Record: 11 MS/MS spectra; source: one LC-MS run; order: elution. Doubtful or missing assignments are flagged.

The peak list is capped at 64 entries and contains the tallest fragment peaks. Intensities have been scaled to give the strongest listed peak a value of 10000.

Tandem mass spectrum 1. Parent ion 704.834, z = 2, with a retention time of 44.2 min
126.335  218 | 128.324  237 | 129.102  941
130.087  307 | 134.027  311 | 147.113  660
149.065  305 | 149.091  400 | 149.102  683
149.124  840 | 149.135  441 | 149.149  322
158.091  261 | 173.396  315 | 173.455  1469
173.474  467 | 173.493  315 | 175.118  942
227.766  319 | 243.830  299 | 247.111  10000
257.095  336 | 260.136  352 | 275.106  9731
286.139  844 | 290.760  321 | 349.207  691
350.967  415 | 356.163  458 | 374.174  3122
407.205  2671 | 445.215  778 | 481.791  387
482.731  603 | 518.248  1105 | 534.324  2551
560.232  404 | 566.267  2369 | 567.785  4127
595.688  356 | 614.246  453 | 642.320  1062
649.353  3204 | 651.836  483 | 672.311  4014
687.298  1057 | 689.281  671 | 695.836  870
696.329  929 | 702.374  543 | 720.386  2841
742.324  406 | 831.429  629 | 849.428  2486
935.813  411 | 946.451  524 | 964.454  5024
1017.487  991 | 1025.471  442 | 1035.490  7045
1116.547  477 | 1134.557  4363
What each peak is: y1+ = 147.113; y3+ = 349.207; y5+ = 534.324; y6+ = 649.353; y7+ = 720.386; y8+ = 849.428; y9+ = 964.454; y9++ = 482.731; y10+ = 1035.490; y10++ = 518.248; y11+ = 1134.557; y11++ = 567.785; b2+ = 275.106; b3+ = 374.174; b4+ = 445.215; b5+ = 560.232; b6+ = 689.281; y1-H2O+ = 129.102; y1-NH3+ = 130.087; y7-H2O+ = 702.374; y8-H2O+ = 831.429; y9-H2O+ = 946.451; y10-H2O+ = 1017.487; y11-H2O+ = 1116.547; b2-H2O+ = 257.095; b3-H2O+ = 356.163; a1+ = 134.027; a2+ = 247.111; parent-H2O++ = 695.836; parent-NH3++ = 696.329; internal VAD = 286.139
Interpretation: C[+58.0055]IVADEAN[+0.9840]GKTTK 90%
Source protein: Glutamate synthase (NADPH), homotetrameric (gltA, C0CXS8)
Residues: 412-424

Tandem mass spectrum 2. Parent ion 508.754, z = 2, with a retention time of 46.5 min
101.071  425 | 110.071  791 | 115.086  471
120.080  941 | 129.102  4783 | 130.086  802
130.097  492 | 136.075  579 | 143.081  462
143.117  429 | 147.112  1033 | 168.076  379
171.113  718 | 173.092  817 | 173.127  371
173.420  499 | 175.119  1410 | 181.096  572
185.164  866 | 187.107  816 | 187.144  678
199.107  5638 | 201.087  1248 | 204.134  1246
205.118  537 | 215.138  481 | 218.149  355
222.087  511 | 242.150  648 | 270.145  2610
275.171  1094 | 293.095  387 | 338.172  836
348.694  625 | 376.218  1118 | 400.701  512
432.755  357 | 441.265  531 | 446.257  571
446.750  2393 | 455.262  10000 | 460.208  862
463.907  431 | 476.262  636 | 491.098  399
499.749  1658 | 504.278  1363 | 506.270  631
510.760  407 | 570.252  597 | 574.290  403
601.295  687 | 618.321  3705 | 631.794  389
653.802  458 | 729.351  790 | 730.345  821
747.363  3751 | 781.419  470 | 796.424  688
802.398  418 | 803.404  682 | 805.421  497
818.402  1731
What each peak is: y1+ = 147.112; y2+ = 204.134; y3+ = 275.171; y4+ = 376.218; y6+ = 504.278; y7+ = 618.321; y8+ = 747.363; y9+ = 818.402; b2+ = 199.107; b3+ = 270.145; b6+ = 570.252; y1-H2O+ = 129.102; y1-NH3+ = 130.086; y2-NH3+ = 187.107; y7-NH3+ = 601.295; y8-H2O+ = 729.351; y9-H2O++ = 400.701; b2-H2O+ = 181.096; a2+ = 171.113; a3+ = 242.150; parent-H2O++ = 499.749; internal AA-CO = 115.086; internal AA = 143.081; internal AT = 173.092; internal AE = 201.087
Interpretation: [+27.9949]-VAAENGATAGK 90%
Chemical formula: C41H69N13O17

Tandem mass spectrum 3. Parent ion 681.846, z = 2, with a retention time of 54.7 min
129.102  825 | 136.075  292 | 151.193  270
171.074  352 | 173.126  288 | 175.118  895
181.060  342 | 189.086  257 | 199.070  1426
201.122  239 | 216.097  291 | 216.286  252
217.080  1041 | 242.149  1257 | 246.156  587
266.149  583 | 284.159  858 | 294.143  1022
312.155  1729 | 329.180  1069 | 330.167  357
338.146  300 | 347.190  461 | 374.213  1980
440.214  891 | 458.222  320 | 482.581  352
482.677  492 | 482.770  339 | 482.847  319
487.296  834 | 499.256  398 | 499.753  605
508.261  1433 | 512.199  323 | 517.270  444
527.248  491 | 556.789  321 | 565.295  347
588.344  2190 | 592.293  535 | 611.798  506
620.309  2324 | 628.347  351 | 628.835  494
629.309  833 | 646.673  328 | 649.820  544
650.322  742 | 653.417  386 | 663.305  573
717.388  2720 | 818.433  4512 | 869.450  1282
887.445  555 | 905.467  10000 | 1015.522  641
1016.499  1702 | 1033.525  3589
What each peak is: y1+ = 175.118; y2+ = 246.156; y3+ = 374.213; y4+ = 487.296; y5+ = 588.344; y6+ = 717.388; y7+ = 818.433; y8+ = 905.467; y9+ = 1033.525; y9++ = 517.270; b2+ = 217.080; b3+ = 330.167; b4+ = 458.222; y8-H2O+ = 887.445; y9-H2O+ = 1015.522; y9-NH3+ = 1016.499; y9-H2O++ = 508.261; y10-NH3++ = 565.295; b2-H2O+ = 199.070; b3-H2O+ = 312.155; b4-H2O+ = 440.214; b5-H2O+ = 527.248; a2+ = 189.086; internal SI-CO = 173.126; internal SI = 201.122; internal QS = 216.097; internal IQ = 242.149; internal SIQ = 329.180
Interpretation: ESIQSTETIQAR 75%

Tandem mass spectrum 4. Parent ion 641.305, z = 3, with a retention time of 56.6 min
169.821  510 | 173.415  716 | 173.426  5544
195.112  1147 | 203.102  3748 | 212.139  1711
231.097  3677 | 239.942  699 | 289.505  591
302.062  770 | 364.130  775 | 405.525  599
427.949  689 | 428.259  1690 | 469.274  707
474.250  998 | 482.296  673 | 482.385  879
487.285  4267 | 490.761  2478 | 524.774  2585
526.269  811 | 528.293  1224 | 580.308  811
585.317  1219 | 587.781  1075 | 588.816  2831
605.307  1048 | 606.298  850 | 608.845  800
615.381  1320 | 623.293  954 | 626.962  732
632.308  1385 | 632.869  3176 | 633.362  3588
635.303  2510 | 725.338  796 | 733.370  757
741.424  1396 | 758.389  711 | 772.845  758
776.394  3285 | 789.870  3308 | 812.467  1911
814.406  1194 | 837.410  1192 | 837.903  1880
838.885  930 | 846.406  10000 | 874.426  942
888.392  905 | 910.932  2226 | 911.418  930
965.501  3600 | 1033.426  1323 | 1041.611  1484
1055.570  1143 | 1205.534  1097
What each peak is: none made
Interpretation: none found

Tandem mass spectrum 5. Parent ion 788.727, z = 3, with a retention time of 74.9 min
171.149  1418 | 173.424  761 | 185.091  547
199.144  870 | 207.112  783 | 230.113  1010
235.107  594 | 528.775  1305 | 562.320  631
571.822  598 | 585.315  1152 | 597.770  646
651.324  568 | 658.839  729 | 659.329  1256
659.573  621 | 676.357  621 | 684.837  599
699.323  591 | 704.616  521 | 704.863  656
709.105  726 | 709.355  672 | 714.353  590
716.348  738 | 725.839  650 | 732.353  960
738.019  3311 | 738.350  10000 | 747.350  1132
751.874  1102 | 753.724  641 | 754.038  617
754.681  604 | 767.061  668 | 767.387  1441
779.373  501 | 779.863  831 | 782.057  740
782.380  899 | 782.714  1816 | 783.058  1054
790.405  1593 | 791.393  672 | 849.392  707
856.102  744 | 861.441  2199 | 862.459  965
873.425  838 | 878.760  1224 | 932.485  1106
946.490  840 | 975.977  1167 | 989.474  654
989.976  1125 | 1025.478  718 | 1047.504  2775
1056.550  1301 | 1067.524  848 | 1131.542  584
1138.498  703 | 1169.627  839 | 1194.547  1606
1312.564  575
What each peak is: y6+ = 562.320; y7+ = 676.357; y8+ = 790.405; y9+ = 861.441; y10+ = 932.485; y11+ = 1047.504; y12+ = 1194.547; y12++ = 597.770; y20++ = 1067.524; y21++ = 1131.542; b2+ = 230.113; b9+ = 1056.550; b9++ = 528.775; b10+ = 1169.627; b10++ = 585.315; b11++ = 658.839; b12++ = 716.348; b13++ = 751.874; y7-NH3+ = 659.329; parent-CH4SO+++ = 767.061; parent-H2O+++ = 782.380; parent-NH3+++ = 782.714
Interpretation: TQKDRLANEIM[+15.9949]DAANNTGASVK isolated at M+1 90%
Chemical formula: C95H163N31O37S

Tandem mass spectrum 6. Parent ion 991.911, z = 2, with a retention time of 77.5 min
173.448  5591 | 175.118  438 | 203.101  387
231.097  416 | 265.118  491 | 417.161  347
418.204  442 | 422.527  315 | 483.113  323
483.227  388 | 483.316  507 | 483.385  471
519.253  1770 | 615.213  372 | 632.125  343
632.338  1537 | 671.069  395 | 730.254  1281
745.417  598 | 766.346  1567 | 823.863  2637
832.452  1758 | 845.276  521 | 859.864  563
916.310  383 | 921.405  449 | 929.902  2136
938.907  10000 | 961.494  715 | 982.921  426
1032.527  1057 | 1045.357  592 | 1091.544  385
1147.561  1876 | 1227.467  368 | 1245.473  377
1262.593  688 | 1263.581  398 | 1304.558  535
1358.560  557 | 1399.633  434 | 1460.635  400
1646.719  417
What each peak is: y1+ = 175.118; y3+ = 418.204; y4+ = 519.253; y5+ = 632.338; y6+ = 745.417; y7+ = 832.452; y8+ = 961.494; y9+ = 1032.527; y10+ = 1147.561; y11+ = 1262.593; parent-NH3++ = 982.921
Interpretation: GAEEAM[+15.9949]DDDAESIITNER isolated at M+1 90%
Chemical formula: C77H124N22O37S
Source protein: Ferrous iron transport protein B (feoB, A0ABV1D8N1)
Residues: 227-244

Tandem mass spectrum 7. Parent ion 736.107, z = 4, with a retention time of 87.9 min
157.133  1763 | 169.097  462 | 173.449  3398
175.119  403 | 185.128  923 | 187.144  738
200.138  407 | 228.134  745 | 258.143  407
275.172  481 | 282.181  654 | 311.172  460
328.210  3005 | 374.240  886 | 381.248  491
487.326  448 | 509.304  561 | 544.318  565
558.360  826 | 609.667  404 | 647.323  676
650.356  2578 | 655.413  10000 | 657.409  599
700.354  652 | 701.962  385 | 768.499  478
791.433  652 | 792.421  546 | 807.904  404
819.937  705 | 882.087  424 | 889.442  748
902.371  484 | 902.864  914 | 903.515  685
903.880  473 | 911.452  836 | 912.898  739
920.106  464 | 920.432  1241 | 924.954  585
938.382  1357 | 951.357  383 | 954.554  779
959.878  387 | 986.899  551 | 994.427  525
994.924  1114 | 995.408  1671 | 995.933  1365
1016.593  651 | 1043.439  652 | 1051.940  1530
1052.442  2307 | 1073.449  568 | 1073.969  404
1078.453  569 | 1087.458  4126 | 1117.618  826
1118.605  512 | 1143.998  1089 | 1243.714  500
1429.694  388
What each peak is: y2+ = 275.172; y3+ = 374.240; y4+ = 487.326; y5+ = 558.360; y6+ = 655.413; y6++ = 328.210; y7+ = 768.499; y9+ = 954.554; y10+ = 1117.618; b15++ = 912.898; b16++ = 994.427; b17++ = 1051.940; b18++ = 1087.458; b19++ = 1143.998; y2-NH3+ = 258.143; b17-NH3++ = 1043.439; b18-H2O++ = 1078.453; internal AL-CO = 157.133; internal PA = 169.097; internal AL = 185.128; internal VQ-CO = 200.138; internal VQ = 228.134; internal ALP = 282.181; internal PAIV = 381.248; internal PAIVQ = 509.304; b16++ isotope = 994.924; b17++ isotope = 1052.442
Interpretation: NPDIFFQAREAC[+58.0055]NPYYDALPAIVQK 90%
Source protein: Pyruvate flavodoxin/ferredoxin oxidoreductase, thiamine diP-binding domain protein (CLOSTASPAR_03271, C0D1Y2)
Residues: 221-245

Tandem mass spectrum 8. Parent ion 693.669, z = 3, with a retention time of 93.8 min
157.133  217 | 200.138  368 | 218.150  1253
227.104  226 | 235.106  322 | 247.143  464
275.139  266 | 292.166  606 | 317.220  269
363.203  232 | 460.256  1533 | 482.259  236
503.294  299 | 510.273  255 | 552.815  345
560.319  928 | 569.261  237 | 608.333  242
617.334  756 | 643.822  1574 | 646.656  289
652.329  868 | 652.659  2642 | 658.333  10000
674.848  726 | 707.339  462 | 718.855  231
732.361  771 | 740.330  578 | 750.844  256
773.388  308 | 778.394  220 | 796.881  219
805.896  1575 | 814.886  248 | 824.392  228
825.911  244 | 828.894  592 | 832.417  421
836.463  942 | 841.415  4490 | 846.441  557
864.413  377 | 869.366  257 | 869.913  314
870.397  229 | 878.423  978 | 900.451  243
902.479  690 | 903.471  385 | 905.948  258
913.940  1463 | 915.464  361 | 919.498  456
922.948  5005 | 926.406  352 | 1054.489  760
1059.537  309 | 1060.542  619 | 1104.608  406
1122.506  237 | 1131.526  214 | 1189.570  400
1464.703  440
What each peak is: b2+ = 292.166; b3+ = 363.203; b4+ = 510.273; b6+ = 740.330; b7+ = 869.366; b8+ = 926.406; b9+ = 1054.489; b12++ = 750.844; b2-NH3+ = 275.139
Interpretation: KYAFDDEGKM[+15.9949]LWGWVSK isolated at M+3 45%

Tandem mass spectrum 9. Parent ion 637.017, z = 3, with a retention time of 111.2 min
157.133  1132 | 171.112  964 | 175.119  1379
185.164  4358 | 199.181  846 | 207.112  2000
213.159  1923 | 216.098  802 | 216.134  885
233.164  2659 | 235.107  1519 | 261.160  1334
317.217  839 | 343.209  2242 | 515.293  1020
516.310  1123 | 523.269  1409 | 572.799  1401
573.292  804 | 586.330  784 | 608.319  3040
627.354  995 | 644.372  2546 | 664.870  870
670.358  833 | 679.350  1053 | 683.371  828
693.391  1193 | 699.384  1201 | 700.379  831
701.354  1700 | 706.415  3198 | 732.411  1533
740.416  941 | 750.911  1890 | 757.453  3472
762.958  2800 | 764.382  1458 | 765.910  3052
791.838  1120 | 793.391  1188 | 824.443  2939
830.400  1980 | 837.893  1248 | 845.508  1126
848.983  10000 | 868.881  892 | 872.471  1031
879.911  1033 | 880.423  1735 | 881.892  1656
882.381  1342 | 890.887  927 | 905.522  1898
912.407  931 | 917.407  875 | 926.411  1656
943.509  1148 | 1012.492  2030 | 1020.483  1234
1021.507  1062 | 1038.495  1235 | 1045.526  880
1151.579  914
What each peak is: y3+ = 317.217; y5+ = 516.310; y6+ = 644.372; y7+ = 757.453; b5+ = 679.350; b7+ = 793.391; b10+ = 1038.495; b11+ = 1151.579; b10-H2O+ = 1020.483
Interpretation: RLFFDGGTGSLLQAQGLK isolated at M+1 90%
Chemical formula: C86H138N24O25
Source protein: Methionine synthase (CLOSTASPAR_04313, C0D4W7)
Residues: 11-28

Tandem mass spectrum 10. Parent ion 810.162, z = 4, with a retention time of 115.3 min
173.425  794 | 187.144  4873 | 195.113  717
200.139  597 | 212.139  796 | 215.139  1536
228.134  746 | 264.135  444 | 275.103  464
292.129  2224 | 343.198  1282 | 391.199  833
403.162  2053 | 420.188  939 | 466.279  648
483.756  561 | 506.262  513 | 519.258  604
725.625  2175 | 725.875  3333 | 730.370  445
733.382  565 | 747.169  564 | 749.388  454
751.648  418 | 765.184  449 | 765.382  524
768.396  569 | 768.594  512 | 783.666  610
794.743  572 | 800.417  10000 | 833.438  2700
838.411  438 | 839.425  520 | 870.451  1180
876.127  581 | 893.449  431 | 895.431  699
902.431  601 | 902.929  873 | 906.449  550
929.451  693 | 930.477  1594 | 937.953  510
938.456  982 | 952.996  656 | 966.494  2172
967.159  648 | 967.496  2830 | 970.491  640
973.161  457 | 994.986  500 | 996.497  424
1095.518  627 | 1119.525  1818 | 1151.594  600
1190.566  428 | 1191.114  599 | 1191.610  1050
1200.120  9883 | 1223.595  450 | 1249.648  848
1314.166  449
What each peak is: none made
Interpretation: no confident match

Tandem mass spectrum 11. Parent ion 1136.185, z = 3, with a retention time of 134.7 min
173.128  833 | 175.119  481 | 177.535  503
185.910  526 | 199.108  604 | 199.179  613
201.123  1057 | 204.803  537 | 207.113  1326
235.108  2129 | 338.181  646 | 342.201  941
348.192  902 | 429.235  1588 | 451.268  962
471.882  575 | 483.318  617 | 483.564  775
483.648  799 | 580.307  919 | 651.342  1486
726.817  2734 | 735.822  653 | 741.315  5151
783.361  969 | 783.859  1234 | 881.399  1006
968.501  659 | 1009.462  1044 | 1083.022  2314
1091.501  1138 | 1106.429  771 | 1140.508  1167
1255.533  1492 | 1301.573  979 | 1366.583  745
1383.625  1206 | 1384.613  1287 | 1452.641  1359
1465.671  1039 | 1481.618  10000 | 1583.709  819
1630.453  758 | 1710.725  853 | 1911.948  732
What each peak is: y1+ = 175.119; y2+ = 338.181; y3+ = 451.268; y4+ = 580.307; y5+ = 651.342; y7+ = 881.399; y8+ = 1009.462; y9+ = 1140.508; y10+ = 1255.533; y12+ = 1481.618; y12++ = 741.315; b2+ = 235.108; b3+ = 348.192; b12+ = 1383.625; b13++ = 735.822; b14+ = 1583.709; b12-NH3+ = 1366.583; b13-H2O+ = 1452.641; b13-H2O++ = 726.817; b14-H2O++ = 783.361; b14-NH3++ = 783.859; a2+ = 207.113; internal IS-CO = 173.128; internal IS = 201.123; internal IID = 342.201; internal DISI = 429.235
Interpretation: AYIYNDDKGDDISIIDIPEDMQDDAELYR isolated at M+1 99%
Chemical formula: C147H221N35O56S
Source protein: Elongation factor G (fusA, C0D873)
Residues: 180-208

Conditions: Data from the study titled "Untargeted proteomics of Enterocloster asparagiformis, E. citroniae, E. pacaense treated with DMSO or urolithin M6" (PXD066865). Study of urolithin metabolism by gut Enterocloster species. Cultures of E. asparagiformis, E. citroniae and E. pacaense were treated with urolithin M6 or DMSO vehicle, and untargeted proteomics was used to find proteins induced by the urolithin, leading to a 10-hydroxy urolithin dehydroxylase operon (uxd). Proteolytic enzyme: trypsin. Recorded on Orbitrap Fusion.